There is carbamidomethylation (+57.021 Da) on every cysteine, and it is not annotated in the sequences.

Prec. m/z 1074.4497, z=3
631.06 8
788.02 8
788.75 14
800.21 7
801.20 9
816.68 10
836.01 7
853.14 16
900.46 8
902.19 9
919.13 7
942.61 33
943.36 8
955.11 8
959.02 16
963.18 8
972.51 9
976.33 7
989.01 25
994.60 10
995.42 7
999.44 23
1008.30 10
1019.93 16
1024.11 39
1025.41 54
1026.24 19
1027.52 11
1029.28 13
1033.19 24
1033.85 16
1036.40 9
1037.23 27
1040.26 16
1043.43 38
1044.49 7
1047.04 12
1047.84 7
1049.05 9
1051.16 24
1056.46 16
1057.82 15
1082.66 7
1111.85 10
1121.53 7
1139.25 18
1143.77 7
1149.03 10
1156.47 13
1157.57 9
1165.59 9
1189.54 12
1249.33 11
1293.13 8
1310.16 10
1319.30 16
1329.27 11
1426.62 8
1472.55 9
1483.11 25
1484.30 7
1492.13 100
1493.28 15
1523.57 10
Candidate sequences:
1. FPSGNQGGAGPSQGSGGGTGGSVYTEDNDDDLYG selected as M+1: low
2. FPSGNQGGAGPSQGSGGGTGGSVYTEDN(deam)DDDLYG: very low
Either deamidation, or the instrument picked a heavier isotope.
Precursor neutral mass: 3220.327 Da (M+1 peak)
Explained peaks (first sequence):
| m/z | ion |
|---|---|
| 902.19 | b22^2+ |
| 942.61 | b23-H2O^2+ |
| 1024.11 | b24-H2O^2+ |
| 1033.19 | b24^2+ |
| 1156.47 | y10 |
| 1157.57 | y10 isotope |

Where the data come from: The digest was prepared with trypsin. Tandem mass spectra were obtained by CID. Fragment tolerance: 0.5 m/z.